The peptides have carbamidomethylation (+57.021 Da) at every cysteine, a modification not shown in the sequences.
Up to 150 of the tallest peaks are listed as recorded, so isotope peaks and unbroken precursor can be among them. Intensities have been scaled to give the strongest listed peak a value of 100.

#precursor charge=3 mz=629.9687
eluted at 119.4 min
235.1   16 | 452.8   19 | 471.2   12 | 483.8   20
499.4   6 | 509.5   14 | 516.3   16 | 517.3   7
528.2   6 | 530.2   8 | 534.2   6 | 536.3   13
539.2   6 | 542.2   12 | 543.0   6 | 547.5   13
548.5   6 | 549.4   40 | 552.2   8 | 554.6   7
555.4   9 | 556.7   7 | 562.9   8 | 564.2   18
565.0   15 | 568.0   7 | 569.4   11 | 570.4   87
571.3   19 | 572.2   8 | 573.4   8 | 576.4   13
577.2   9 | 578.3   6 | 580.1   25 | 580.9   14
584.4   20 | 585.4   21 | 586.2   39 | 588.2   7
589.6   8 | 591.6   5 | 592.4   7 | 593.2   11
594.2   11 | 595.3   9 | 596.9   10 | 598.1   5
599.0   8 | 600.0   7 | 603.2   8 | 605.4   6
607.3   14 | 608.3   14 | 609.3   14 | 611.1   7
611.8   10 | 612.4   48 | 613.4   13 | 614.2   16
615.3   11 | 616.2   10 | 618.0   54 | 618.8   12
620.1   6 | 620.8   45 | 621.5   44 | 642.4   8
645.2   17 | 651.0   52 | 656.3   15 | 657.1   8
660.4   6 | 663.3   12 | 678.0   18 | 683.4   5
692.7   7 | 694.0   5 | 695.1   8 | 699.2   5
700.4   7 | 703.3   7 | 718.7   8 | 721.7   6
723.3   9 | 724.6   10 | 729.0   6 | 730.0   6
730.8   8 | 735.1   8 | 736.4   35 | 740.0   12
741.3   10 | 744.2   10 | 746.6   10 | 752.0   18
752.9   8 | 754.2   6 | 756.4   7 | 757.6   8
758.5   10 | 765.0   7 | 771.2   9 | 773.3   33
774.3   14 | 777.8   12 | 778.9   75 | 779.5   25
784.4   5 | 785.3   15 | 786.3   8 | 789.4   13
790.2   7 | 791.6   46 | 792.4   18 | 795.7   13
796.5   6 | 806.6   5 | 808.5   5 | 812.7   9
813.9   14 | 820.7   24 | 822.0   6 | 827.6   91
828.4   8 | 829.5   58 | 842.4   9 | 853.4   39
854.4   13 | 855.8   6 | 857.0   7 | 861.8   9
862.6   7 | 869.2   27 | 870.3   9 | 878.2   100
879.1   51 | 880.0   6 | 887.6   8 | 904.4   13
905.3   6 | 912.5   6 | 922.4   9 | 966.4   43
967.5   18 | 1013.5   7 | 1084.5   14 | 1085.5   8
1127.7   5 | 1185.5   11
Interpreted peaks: b16 2+ 878.2; b15 2+ 827.6; b5 570.4; y7 or b14 2+ 791.6; b9 966.4; b10 2+ 549.4; b8 853.4; b9 2+ 483.8; b5 iso1 571.3; b9 iso1 967.5; b12 2+ 678.0; y6-H2O 645.2; y2 235.1; b8 iso1 854.4; b4 471.2; y6 663.3; y8 922.4; y5 534.2
Call: VIEEVPGELMQEDLATD (confidence 90%)
Mods: none; Calculated mass: 1886.8819 Da; Intensity explained: 26%; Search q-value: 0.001; Cleavage: one end was not made by the enzyme

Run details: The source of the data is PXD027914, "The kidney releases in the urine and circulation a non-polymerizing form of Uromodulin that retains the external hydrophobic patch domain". Sample from Homo sapiens. Experimental condition: method: Orbitrap Fusion Lumos, chymotrypsin digest, CID. Protein digestion was performed with chymotrypsin. Fragmentation was done with CID. Low-resolution MS/MS; allow 0.5 m/z on fragment masses.